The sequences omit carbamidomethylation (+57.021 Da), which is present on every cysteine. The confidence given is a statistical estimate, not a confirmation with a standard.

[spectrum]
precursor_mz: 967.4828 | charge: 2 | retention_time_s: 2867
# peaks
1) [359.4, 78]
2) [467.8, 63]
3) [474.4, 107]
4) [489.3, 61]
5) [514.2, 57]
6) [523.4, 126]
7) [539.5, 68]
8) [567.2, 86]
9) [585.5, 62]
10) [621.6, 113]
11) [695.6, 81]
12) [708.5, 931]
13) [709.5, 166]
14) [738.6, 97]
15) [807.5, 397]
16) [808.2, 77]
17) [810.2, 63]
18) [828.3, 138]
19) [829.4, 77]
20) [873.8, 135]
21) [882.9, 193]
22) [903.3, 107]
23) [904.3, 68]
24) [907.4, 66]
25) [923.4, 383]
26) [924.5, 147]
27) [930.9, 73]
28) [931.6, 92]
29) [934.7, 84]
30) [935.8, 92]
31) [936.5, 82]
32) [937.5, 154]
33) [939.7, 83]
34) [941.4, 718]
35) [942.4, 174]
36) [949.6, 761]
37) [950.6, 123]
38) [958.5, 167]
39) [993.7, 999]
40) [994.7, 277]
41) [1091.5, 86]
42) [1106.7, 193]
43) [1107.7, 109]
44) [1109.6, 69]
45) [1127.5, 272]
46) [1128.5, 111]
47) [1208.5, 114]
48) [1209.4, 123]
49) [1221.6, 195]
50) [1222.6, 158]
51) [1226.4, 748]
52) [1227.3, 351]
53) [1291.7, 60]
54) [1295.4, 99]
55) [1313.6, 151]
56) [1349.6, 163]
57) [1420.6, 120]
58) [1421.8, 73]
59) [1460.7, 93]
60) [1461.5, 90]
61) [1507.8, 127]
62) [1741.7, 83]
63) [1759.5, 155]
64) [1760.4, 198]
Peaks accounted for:
m/z 359.4: y3 +AIR
m/z 474.4: y4 +D
m/z 708.5: y6 +SF
m/z 807.5: y7 +V
m/z 936.5: y8 +E
m/z 993.7: y9 +G
m/z 1106.7: y10 +I
m/z 1221.6: y11 +D
m/z 1349.6: y12 +Q
m/z 1420.6: y13 +A
m/z 1507.8: y14 +S
m/z 514.2: b5
m/z 585.5: b6 +A
m/z 828.3: b8 +QD
m/z 941.4: b9 +I
m/z 1127.5: b11 +GE
m/z 1226.4: b12 +V
m/z 1313.6: b13 +S
m/z 1460.7: b14 +F
m/z 567.2: b6-H2O
m/z 810.2: b8-H2O
m/z 923.4: b9-H2O
m/z 1109.6: b11-H2O
m/z 1208.5: b12-H2O
m/z 1209.4: b12-NH3
m/z 1295.4: b13-H2O
m/z 958.5: precursor-H2O²⁺
m/z 709.5: y6 M+1
m/z 829.4: b8 M+1
m/z 942.4: b9 M+1
m/z 994.7: y9 M+1
m/z 1107.7: y10 M+1
m/z 1128.5: b11 M+1
m/z 1222.6: y11 M+1
m/z 1227.3: b12 M+1
Match: GLQQSAQDIGEVSFDAIR
Assignment confidence: very high, 99%
Alternatives: none close
Elemental formula: C82H132N24O30
Theoretical neutral mass: 1932.9541 Da
Precursor mass error: -1.6 ppm
Share of listed intensity explained: 69%
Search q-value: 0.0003
From protein: Inosine-5'-monophosphate dehydrogenase (P50098)
Location: 457-474
Species: Trypanosoma brucei

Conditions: The biological material was derived from Trypanosoma brucei. Conditions of this sample: material: bloodstream-form cells, affinity-purified protein complexes; extract: tandem affinity purification eluate. The enzyme used for digestion was trypsin. Instrument: LTQ Orbitrap, CID. Low-resolution MS/MS; allow 0.5 m/z on fragment masses.